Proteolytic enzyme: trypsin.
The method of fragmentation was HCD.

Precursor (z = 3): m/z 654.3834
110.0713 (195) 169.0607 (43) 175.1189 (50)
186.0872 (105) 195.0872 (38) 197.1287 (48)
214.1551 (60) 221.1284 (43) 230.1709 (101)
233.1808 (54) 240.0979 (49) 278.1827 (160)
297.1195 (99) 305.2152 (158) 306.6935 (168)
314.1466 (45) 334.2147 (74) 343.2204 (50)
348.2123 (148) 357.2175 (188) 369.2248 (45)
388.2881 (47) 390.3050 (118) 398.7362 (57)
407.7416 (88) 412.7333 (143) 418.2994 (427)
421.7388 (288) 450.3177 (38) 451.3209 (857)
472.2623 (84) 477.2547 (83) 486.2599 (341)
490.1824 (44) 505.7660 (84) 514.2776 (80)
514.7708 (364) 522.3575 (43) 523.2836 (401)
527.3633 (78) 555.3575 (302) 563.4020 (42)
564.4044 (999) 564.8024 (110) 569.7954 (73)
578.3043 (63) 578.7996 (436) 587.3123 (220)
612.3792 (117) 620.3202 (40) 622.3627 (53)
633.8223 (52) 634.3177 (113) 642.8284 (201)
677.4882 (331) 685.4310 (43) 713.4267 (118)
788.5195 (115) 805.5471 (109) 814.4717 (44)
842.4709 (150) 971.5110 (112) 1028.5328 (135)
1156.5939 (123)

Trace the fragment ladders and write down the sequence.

Precursor record: m/z 654.3834 | charge 3+ | neutral mass 1960.128 Da.

From the C-terminus, the y series, with water plus one proton (19.018) as its origin:
y1 451.3209: +432.3031 = K(+304.21)
y2 564.4044: +113.0835 = L/I
y3 677.4882: +113.0838 = L/I
y4 805.5471: +128.0589 = Q
The last y ion falls 1155.59 short of MH+, which corresponds to unidentified residues

The b-ion series, read from the N-terminus, with a start of 1.007 (one proton):
b1 418.2994: +417.2921 = L/I with the terminal +304.21
b2 555.3575: +137.0581 = H
b3 612.3792: +57.0217 = G
b4 713.4267: +101.0475 = T
b5 842.4709: +129.0442 = E
b6 971.5110: +129.0401 = E
b7 1028.5328: +57.0218 = G
b8 1156.5939: +128.0611 = Q

Spectrum assigned to (+304.21)-IHGTEEGQQILK(+304.21) (calc. 1960.124 Da). These steps cannot tell L from I.

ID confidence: 0.99
Fragment matches:
110.0713	imm. H
186.0872	int(GQ)
195.0872	int(HG)
278.1827	b2^2+
305.2152	whole tag
306.6935	b3^2+
314.1466	int(GQQ)
348.2123	b4-18^2+
357.2175	b4^2+
390.3050	a1
412.7333	b5-18^2+
418.2994	b1
421.7388	b5^2+
451.3209	y1
477.2547	b6-18^2+
486.2599	b6^2+
505.7660	b7-18^2+
514.7708	b7^2+
527.3633	a2
555.3575	b2
564.4044	y2
569.7954	b8-18^2+
578.7996	b8^2+
612.3792	b3
633.8223	b9-18^2+
634.3177	b9-17^2+
642.8284	b9^2+
677.4882	y3
685.4310	a4
713.4267	b4
788.5195	y4-17
805.5471	y4
814.4717	a5
842.4709	b5
971.5110	b6
1028.5328	b7
1156.5939	b8